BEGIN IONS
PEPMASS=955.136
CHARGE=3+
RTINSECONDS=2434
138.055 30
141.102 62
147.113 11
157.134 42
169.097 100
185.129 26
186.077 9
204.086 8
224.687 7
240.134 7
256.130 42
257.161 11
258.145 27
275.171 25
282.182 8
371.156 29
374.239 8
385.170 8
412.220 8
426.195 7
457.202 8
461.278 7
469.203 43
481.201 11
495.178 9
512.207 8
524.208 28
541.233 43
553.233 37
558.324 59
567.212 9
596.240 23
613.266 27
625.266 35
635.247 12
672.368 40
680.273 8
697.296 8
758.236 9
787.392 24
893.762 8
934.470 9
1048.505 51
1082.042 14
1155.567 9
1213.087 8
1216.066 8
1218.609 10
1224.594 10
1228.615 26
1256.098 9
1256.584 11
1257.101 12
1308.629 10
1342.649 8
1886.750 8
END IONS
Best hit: LAPASNM[Oxidation]TSQ[Deamidated]RPVSSTGINFDNPSVQK (prob. 75%) or LAPASN[Deamidated]M[Oxidation]TSQRPVSSTGINFDNPSVQK (prob. 10%) or other (prob. 15%)
Fragment matches, assuming the first:
| m/z | ion |
|---|---|
| 147.113 | y1 |
| 157.134 | a2 |
| 185.129 | b2 |
| 240.134 | int APA |
| 256.130 | int PAS |
| 257.161 | y2-H2O |
| 258.145 | y2-NH3 |
| 275.171 | y2 |
| 282.182 | b3 |
| 374.239 | y3 |
| 412.220 | int PSVQ |
| 461.278 | y4 |
| 558.324 | y5 |
| 672.368 | y6 |
| 787.392 | y7 |
| 893.762 | y25^3 |
| 934.470 | y8 |
| 1048.505 | y9 |
| 1082.042 | y20^2 |
| 1155.567 | y21^2 |
| 1218.609 | y11 |
| 1256.098 | y23^2 |

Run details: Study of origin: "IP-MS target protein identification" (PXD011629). The sample: material: SDS-PAGE gel band of immunoprecipitate; treatment: immunoprecipitation with monoclonal antibody; extract: antibody pull-down, in-gel digest. Digestion was done with trypsin. Ions fragmented via HCD.